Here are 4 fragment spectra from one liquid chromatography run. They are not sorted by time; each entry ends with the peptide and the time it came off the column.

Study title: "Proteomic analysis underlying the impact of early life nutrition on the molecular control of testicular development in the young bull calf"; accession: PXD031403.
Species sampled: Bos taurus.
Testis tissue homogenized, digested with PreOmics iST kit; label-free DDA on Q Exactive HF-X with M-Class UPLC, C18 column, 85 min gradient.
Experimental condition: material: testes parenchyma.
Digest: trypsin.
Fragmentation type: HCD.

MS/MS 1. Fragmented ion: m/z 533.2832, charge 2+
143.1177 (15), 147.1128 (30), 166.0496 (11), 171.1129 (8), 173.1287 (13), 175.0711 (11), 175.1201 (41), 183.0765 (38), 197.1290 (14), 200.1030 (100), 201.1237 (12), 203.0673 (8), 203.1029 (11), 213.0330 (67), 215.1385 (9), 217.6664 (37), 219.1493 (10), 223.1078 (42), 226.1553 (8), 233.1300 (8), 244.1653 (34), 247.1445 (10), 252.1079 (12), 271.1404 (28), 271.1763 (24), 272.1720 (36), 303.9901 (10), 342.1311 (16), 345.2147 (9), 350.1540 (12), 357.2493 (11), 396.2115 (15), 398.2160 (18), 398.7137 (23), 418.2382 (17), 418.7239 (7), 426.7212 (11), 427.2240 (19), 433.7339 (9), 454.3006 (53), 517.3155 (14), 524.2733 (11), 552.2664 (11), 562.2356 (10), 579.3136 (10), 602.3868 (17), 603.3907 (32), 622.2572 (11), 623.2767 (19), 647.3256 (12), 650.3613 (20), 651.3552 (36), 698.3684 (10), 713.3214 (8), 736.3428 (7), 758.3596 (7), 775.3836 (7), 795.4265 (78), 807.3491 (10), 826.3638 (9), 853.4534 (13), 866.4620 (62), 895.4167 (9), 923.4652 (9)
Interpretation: AQAPEDPLPK
ID confidence: 99%
Not ruled out: -
Peak identities: 147.1128 -> y1; 244.1653 -> y2; 357.2493 -> y3; 454.3006 -> y4; 698.3684 -> y6; 795.4265 -> y7; 398.2160 -> y7^2+; 866.4620 -> y8; 433.7339 -> y8^2+; 200.1030 -> b2; 271.1404 -> b3; 226.1553 -> y2-H2O; 183.0765 -> b2-NH3; 524.2733 -> prec-H2O^2+; 342.1311 -> PED internal; 552.2664 -> PEDPL internal
Recorded at 36.3 min

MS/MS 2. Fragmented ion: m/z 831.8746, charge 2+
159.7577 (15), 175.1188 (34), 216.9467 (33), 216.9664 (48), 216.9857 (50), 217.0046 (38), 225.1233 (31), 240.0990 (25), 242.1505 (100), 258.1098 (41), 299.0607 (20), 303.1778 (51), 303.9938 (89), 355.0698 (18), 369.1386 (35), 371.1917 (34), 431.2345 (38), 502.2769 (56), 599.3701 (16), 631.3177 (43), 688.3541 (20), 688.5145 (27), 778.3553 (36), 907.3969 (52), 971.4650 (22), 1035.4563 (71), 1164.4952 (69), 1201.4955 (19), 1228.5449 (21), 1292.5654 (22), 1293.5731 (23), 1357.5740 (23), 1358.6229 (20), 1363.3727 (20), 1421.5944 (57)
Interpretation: LQEQEQEM(+15.99)EAQQR
ID confidence: 99%
Not ruled out: -
Peak identities: 175.1188 -> y1; 303.1778 -> y2; 431.2345 -> y3; 502.2769 -> y4; 631.3177 -> y5; 778.3553 -> y6; 907.3969 -> y7; 1035.4563 -> y8; 1164.4952 -> y9; 1292.5654 -> y10; 1421.5944 -> y11; 242.1505 -> b2; 371.1917 -> b3; 225.1233 -> b2-NH3; 240.0990 -> QE-H2O internal; 258.1098 -> QE internal; 1293.5731 -> y10 13C
Recorded at 18.4 min

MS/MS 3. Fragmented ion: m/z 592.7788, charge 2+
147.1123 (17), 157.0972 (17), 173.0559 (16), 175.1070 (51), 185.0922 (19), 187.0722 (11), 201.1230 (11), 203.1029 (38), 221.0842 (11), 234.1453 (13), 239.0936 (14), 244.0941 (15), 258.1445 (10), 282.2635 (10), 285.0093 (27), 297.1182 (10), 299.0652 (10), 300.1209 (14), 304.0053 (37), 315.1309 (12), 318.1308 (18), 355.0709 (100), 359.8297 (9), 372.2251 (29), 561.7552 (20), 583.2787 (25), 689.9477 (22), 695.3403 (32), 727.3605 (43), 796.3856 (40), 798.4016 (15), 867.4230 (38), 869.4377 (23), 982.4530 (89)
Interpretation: TTDATC(+57.02)TSLSK
ID confidence: 99%
Not ruled out: -
Peak identities: 147.1123 -> y1; 234.1453 -> y2; 695.3403 -> y6; 796.3856 -> y7; 867.4230 -> y8; 982.4530 -> y9; 203.1029 -> b2; 318.1308 -> b3; 185.0922 -> b2-H2O; 300.1209 -> b3-H2O; 175.1070 -> a2; 187.0722 -> DA internal; 201.1230 -> SL internal
Recorded at 20.4 min

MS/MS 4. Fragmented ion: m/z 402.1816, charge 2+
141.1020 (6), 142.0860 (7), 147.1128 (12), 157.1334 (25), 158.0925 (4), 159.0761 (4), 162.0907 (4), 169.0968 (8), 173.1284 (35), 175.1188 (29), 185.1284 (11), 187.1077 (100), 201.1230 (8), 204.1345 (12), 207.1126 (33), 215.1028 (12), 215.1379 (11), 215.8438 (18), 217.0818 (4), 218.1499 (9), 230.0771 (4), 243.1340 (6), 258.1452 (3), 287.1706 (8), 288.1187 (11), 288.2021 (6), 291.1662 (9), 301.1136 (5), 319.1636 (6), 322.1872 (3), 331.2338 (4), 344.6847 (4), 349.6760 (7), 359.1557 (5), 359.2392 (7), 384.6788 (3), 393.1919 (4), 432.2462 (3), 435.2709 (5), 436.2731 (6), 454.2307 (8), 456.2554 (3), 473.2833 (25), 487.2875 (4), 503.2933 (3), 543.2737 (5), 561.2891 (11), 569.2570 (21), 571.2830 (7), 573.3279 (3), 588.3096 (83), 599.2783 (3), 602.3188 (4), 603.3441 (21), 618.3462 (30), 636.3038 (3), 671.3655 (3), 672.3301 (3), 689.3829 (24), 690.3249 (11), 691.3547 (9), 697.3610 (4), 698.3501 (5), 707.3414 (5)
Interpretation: SFDYSGK
ID confidence: 99%
Not ruled out: -
Peak identities: 147.1128 -> y1; 204.1345 -> y2; 291.1662 -> y3; 454.2307 -> y4; 569.2570 -> y5; 187.1077 -> y2-NH3; 207.1126 -> a2
Recorded at 25.4 min